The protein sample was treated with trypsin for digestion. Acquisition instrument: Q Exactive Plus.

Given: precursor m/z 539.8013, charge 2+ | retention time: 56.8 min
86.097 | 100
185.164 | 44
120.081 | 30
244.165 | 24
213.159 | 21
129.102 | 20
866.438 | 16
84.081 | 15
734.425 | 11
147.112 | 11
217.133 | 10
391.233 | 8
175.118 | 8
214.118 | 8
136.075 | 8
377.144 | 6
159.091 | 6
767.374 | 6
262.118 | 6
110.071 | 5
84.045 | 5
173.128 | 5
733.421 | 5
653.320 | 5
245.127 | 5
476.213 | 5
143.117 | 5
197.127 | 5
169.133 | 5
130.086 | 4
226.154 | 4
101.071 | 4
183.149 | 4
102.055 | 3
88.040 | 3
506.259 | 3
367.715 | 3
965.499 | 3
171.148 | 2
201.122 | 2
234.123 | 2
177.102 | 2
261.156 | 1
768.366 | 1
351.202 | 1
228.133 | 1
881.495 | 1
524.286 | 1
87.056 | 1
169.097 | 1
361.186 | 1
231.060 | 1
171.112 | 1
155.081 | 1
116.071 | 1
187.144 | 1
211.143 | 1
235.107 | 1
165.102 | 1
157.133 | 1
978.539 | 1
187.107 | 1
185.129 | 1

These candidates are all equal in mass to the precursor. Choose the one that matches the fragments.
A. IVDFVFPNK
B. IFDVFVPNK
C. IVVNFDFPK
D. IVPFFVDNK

Option C.

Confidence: confident, 99%
What each peak is: 84.08 imm(K-NH3); 86.10 imm(L/I); 87.06 imm(N); 88.04 imm(D); 120.08 imm(F); 129.10 y1-H2O+; 130.09 y1-NH3+; 147.11 y1+; 185.16 a2+; 213.16 b2+; 214.12 internal VN; 217.13 internal FP-CO; 226.15 y2-H2O+; 234.12 internal NF-CO; 244.17 y2+; 245.13 internal FP; 262.12 internal NF; 361.19 internal VNF; 377.14 internal NFD; 391.23 y3+; 476.21 internal VNFD; 506.26 y4+; 767.37 y6+; 866.44 y7+; 965.50 y8+